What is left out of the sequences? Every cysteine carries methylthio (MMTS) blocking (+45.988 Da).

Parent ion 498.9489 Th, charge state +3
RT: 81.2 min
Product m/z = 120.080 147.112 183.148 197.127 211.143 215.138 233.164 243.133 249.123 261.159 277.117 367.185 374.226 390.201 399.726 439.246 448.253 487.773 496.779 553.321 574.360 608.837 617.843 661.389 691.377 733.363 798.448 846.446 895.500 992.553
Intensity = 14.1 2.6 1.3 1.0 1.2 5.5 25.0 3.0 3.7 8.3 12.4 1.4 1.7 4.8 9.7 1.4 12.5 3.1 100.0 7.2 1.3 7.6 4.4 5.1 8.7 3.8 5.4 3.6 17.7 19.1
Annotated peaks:
- 147.112: y1
- 574.360: y5
- 661.389: y6
- 798.448: y7
- 399.726: y7²⁺
- 895.500: y8
- 448.253: y8²⁺
- 992.553: y9
- 496.779: y9²⁺
- 553.321: y10²⁺
- 617.843: y11²⁺
- 691.377: y12²⁺
- 261.159: b2
- 390.201: b3
- 439.246: y8-H2O²⁺
- 487.773: y9-H2O²⁺
- 608.837: y11-H2O²⁺
- 233.164: a2
- 183.148: int. LP-CO
- 211.143: int. LP
- 215.138: int. EL-CO
- 243.133: int. EL
- 249.123: int. FE-CO
- 277.117: int. FE
- 120.080: imm(F)
Peptide call: LFELPPHSSINLK - 75%; alternatively LFELPPHSSLNLK - 25%
The sequence fits with Ile and with Leu.
Neutral mass: 1493.825 Da

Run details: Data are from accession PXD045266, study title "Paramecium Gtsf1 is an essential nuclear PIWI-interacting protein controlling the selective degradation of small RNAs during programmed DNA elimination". Sample: Paramecium triaurelia. Recorded for this sample: strain: 51; material: whole cells; time: about 1.5 h before onset of autogamy; extract: anti-FLAG immunoprecipitation. The peptides come from proteins digested with trypsin. MS instrument: LTQ Orbitrap Elite.